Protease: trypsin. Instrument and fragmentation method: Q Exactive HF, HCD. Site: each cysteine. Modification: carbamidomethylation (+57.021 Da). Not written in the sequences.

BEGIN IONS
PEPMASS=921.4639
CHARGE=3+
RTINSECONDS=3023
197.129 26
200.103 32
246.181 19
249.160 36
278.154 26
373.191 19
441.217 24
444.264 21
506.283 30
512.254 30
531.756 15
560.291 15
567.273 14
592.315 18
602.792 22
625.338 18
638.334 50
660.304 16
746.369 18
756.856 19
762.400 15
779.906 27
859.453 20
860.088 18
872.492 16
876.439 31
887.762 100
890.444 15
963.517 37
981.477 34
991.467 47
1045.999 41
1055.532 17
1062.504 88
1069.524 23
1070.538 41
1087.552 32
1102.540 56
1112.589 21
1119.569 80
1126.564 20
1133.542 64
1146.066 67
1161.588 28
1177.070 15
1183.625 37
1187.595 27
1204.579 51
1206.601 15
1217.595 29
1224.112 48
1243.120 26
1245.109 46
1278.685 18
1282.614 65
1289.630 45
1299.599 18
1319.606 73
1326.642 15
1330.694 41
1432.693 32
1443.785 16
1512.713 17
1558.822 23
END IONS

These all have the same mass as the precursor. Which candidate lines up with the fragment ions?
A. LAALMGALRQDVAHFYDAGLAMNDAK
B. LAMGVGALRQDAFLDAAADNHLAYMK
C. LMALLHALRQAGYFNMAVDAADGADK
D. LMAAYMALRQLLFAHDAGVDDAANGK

B, which is LAMGVGALRQDAFLDAAADNHLAYMK.

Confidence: 0.99
Explained peaks: 278.154 = y2; 373.191 = b4; 441.217 = y3; 512.254 = y4; 531.756 = y9^2; 567.273 = y10^2; 592.315 = b12^2; 602.792 = y11^2; 625.338 = y5; 660.304 = y12^2; 762.400 = y6; 779.906 = b15^2; 860.088 = y24^3; 876.439 = y7; 991.467 = y8; 1062.504 = y9; 1069.524 = b21^2; 1112.589 = b11; 1133.542 = y10; 1146.066 = y21^2; 1161.588 = b23^2; 1183.625 = b12; 1204.579 = y11; 1224.112 = y23^2; 1243.120 = b24^2; 1289.630 = y24^2; 1319.606 = y12; 1330.694 = b13; 1432.693 = y13; 1443.785 = b14